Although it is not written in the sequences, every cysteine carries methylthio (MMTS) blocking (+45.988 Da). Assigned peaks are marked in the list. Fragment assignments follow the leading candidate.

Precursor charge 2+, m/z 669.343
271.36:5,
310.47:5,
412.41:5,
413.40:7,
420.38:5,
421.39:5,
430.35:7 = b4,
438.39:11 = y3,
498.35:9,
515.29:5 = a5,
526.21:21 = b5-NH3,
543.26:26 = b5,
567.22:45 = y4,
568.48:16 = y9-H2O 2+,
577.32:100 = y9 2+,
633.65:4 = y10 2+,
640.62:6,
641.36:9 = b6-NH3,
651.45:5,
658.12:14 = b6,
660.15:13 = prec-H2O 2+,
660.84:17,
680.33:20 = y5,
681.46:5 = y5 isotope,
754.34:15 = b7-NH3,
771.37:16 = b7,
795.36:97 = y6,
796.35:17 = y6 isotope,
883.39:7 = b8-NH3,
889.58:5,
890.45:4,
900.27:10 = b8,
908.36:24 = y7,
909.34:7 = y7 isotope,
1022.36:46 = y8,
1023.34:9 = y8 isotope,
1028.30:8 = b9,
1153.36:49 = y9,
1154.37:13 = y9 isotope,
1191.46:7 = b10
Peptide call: AIMNLDIEQYK - confident, 99%
Modified residues: none; Molecular formula: C59H96N14O19S; Calculated monoisotopic mass: 1336.6697 Da; Cleavages seen: 10 of 10; Source protein: Glycerol-3-phosphate dehydrogenase (BEMITA_LOCUS6908, A0A9P0F3C6); Organism: Bemisia tabaci

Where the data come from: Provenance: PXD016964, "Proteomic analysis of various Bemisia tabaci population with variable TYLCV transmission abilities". The sample under study is from Bemisia tabaci. Sample conditions: material: whole adult insects; medium: cotton seedlings. Protein cleavage by trypsin. Acquired on LTQ Orbitrap Velos. Expect fragment mass errors of up to 0.5 m/z.